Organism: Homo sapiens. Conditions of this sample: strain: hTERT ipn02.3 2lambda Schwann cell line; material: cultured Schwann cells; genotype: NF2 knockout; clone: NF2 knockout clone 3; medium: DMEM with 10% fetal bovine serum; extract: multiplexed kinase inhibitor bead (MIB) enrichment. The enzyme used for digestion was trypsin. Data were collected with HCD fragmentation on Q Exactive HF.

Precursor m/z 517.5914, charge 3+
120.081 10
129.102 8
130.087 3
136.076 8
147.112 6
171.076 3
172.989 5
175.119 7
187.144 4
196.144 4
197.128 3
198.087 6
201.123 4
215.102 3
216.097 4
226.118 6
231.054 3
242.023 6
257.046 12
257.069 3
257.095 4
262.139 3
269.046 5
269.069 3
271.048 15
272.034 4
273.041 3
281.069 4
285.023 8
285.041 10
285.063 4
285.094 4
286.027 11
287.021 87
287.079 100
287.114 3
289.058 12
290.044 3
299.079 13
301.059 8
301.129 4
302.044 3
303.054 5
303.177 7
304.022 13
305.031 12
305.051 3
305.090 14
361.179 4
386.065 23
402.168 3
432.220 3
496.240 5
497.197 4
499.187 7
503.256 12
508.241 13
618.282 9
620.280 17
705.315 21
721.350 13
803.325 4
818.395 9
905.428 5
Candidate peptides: {"HYVYGPLPQSFDK": "good, 90%"}
Molecular formula: C74H103N17O20; Precursor mass error: -2.7 ppm; Cleavages seen: 6 of 12
Peak labels:
immonium F 120.081
y1-H2O 129.102
y1-NH3 130.087
immonium Y 136.076
y1 147.112
y2 262.139
b2 301.129
y6²⁺ 361.179
y4 496.240
b5 620.280
y6 721.350